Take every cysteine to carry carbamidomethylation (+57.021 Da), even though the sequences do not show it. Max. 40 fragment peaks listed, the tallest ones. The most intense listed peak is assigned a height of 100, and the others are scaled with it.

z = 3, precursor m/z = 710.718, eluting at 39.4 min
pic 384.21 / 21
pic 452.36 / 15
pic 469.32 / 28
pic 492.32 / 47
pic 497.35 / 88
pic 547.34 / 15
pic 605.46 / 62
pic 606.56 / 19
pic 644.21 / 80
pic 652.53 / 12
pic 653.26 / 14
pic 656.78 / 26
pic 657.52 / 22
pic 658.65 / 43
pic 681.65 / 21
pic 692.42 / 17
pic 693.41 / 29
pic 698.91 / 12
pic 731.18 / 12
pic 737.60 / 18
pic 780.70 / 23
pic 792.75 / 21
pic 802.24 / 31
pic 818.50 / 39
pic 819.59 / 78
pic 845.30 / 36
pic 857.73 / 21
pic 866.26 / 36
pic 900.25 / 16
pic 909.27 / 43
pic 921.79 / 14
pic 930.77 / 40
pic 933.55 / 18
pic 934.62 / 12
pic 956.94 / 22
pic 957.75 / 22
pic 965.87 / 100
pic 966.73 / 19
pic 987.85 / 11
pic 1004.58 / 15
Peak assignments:
| m/z | ion |
|---|---|
| 547.34 | y5 |
| 818.50 | y8 +GVD |
| 933.55 | y9 +D |
| 1004.58 | y10 +A |
| 681.65 | y13^2 +KKT |
| 731.18 | y14^2 +V |
| 780.70 | y15^2 +V |
| 845.30 | y16^2 +E |
| 909.27 | y17^2 +Q |
| 965.87 | y18^2 +I |
| 644.21 | y18^3 |
| 656.78 | b12^2 |
| 792.75 | b15^2 +GVD |
| 653.26 | b6-17 |
| 934.62 | y9 isotope |
Best hit: TVIQEVVKKTADGVDLSEAK [strong]
Elemental formula: C92H160N24O33
Calculated monoisotopic mass: 2129.1580 Da
Matched intensity: 39%
Cleavages seen: 10 of 19
Source protein: Electron transfer flavoprotein subunit alpha (etfA, P94551)
Species: Bacillus subtilis
Measured neutral mass: 2129.132 Da

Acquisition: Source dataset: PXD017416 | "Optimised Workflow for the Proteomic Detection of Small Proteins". Biological source: Bacillus subtilis subsp. subtilis str. 168. Experimental condition: strain: 168 trp+; material: cells (intracellular proteins); extract: Arg-C digest; method: LTQ Orbitrap Elite, CID. Ions fragmented via CID. Fragment m/z values are accurate only to about 0.5.